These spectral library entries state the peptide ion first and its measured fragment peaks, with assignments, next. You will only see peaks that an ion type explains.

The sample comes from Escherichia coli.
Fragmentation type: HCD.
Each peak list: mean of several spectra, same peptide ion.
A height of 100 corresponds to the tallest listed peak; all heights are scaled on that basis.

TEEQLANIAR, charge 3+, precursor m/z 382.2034
84.045   17 [imm. E-H2O]
86.097   100 [imm. L/I]
87.056   5 [imm. N]
101.071   6 [imm. Q]
102.055   8 [imm. E]
158.092   6 [y(1)-NH3+]
175.119   30 [y(1)+]
186.087   3 [internal AN]
200.139   8 [internal NI-CO]
203.102   10 [a(2)+]
213.087   3 [b(2)-H2O+]
228.134   4 [internal NI]
229.129   6 [y(2)-NH3+]
231.097   20 [b(2)+]
240.097   8 [internal EQ-H2O]
246.156   18 [y(2)+]
258.108   10 [internal EQ]
359.239   11 [y(3)+]
360.139   10 [b(3)+]
456.256   10 [y(4)-NH3+]
473.282   35 [y(4)+]
488.198   11 [b(4)+]
527.292   7 [y(5)-NH3+]
544.320   8 [y(5)+]
601.281   4 [b(5)+]
Posterior probability: 0.99

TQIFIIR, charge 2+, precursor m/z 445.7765
74.061   72 [a(1)+]
84.045   16 [imm. Q-NH3]
86.097   51 [imm. L/I]
101.071   7 [imm. Q]
120.081   26 [imm. F]
158.092   4 [y(1)-NH3+]
175.119   30 [y(1)+]
199.180   4 [internal II-CO]
202.118   8 [a(2)+]
212.103   10 [b(2)-H2O+]
213.087   3 [b(2)-NH3+]
227.175   3 [internal II]
230.113   89 [b(2)+]
271.176   11 [y(2)-NH3+]
274.681   4 [y(4)++]
288.203   13 [y(2)+]
343.198   5 [b(3)+]
384.261   4 [y(3)-NH3+]
401.287   18 [y(3)+]
531.329   3 [y(4)-NH3+]
548.356   69 [y(4)+]
661.439   100 [y(5)+]
772.471   12 [y(6)-NH3+]
789.497   4 [y(6)+]
Posterior probability: 0.99